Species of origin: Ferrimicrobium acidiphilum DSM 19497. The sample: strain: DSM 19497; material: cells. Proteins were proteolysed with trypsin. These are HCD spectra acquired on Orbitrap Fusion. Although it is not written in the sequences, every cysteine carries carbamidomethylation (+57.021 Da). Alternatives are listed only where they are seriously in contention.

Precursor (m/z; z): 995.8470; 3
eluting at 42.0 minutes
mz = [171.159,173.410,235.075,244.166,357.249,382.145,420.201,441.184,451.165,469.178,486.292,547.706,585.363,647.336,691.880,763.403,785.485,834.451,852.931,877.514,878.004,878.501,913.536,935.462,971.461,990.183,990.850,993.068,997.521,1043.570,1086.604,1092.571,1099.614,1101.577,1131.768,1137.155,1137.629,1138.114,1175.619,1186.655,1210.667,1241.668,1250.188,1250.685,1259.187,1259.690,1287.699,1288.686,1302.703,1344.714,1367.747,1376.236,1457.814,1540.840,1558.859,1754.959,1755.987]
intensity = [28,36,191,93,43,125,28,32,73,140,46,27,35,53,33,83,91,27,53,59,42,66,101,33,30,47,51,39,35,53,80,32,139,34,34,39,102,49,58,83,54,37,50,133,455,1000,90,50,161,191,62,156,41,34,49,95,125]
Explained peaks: y2 at 244.17, y3 at 357.25, y4 at 486.29, y5 at 585.36, y7 at 785.49, y8 at 913.54, y9 at 1099.61, y10 at 1186.66, y11 at 1287.70, y12 at 1344.71, y13 at 1457.81, y14 at 1558.86, y16 at 1754.96, y16^2+ at 878.00, y20^2+ at 1086.60, y22^2+ at 1210.67, y23^2+ at 1259.19, y24^2+ at 1302.70, y25^2+ at 1376.24, b2 at 235.08, b3 at 382.15, b4 at 469.18, y14-H2O at 1540.84, y23-H2O^2+ at 1250.19, y23-NH3^2+ at 1250.69, y25-NH3^2+ at 1367.75, b4-H2O at 451.17, b18-NH3^2+ at 935.46, a4 at 441.18, precursor-NH3^3+ at 990.18, y16^2+ isotope at 878.50, y23^2+ isotope at 1259.69
Call: SM[+15.9949]FSPFTSTTKPVTLGTSWQTVVELPK (99%)
Mods: oxidation on M2
Precursor mass error: -0.4 ppm
Explained intensity: 77%
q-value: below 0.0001
Taxon: Ferrimicrobium acidiphilum
Neutral mass: 2984.519 Da